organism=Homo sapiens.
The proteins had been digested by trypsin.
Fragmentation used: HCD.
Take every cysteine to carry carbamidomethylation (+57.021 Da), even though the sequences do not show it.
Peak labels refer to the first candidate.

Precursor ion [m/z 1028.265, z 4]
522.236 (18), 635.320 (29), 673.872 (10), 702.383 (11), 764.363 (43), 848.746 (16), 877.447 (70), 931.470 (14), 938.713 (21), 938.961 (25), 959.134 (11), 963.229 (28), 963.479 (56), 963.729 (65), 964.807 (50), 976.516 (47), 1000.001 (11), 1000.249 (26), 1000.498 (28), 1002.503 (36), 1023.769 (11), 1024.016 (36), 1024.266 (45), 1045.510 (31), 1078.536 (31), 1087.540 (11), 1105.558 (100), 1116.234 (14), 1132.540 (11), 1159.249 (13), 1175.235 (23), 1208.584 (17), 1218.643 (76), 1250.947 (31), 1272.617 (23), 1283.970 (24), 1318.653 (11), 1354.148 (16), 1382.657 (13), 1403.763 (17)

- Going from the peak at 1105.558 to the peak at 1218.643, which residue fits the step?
  Observed 113.085, residue mass 113.084, matched to leucine or isoleucine (L/I).

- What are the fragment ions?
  {"y4": 522.236, "y5": 635.320, "y6": 764.363, "y7": 877.447, "y8": 976.516, "y9": 1105.558, "y10": 1218.643, "y11^2+": 673.872, "y12": 1403.763, "y12^2+": 702.383, "y27^3+": 1132.540, "y28^3+": 1175.235, "y31^3+": 1250.947, "y32^3+": 1283.970, "y32^4+": 963.229, "b12": 1318.653, "b20^2+": 1208.584, "b21^2+": 1272.617, "b21^3+": 848.746, "b22^2+": 1354.148, "b23^2+": 1382.657, "b24^3+": 964.807, "b25^3+": 1002.503, "b26^3+": 1045.510, "b27^3+": 1078.536, "b28^3+": 1116.234, "b29^3+": 1159.249, "y9-H2O": 1087.540, "precursor-H2O^4+": 1023.769, "precursor-NH3^4+": 1024.016, "y32^4+ isotope": 963.479, "y32^4+ 2nd isotope": 963.729, "precursor-NH3^4+ isotope": 1024.266}

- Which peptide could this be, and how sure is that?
  IFVGGIKEDTEEHHLRDYFEQYGKIEVIEIMTDR 99%